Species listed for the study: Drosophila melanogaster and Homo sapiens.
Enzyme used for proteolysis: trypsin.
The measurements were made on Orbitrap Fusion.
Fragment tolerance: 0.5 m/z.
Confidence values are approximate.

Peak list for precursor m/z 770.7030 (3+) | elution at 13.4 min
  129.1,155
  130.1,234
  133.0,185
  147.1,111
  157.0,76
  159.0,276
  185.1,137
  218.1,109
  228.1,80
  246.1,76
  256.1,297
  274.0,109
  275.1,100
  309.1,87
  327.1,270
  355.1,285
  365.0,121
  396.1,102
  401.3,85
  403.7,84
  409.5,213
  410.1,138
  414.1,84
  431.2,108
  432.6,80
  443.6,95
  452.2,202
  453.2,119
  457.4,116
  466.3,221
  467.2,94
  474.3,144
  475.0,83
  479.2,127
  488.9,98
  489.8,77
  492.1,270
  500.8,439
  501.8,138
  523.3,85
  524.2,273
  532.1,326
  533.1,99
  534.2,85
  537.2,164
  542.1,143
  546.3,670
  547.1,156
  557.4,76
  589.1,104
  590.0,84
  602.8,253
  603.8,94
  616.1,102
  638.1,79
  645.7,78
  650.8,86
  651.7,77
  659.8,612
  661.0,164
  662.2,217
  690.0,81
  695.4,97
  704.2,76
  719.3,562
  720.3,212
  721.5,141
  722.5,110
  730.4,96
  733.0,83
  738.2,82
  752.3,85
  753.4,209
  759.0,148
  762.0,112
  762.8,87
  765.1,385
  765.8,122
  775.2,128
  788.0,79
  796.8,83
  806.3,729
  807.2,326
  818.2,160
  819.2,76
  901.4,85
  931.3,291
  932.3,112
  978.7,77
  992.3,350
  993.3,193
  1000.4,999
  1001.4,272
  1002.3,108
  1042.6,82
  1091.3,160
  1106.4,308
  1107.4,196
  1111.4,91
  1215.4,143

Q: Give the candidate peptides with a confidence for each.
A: LNHNHSDIC(cam)INWSGGLHHAK [secure]

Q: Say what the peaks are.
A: {"y1": 147.1, "y2": 218.1, "y3": 355.1, "y4": 492.1, "y6": 662.2, "y7": 719.3, "y8": 806.3, "y9": 992.3, "y10": 1106.4, "b2": 228.1, "b3": 365.0, "b4": 479.2, "b5": 616.1, "b7": 818.2, "b8": 931.3, "b8 2+": 466.3, "b9": 1091.3, "b9 2+": 546.3, "b10 2+": 602.8, "b11 2+": 659.8, "b17 2+": 978.7, "b11-H2O 2+": 650.8, "imm W": 159.0, "y7 isotope": 720.3, "y8 isotope": 807.2, "b7 isotope": 819.2, "b8 isotope": 932.3, "y9 isotope": 993.3, "y10 isotope": 1107.4}

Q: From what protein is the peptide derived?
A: Histone deacetylase (HDAC3, Q9VNC2, Drosophila melanogaster), residues 123 to 142.

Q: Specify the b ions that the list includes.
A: b2, b3, b4, b5, b7, b8, b9, b10, b11 and b17.

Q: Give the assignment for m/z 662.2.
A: m/z 662.2 is assigned as y6, that is, the last 6 residues (GLHHAK), charge 1+.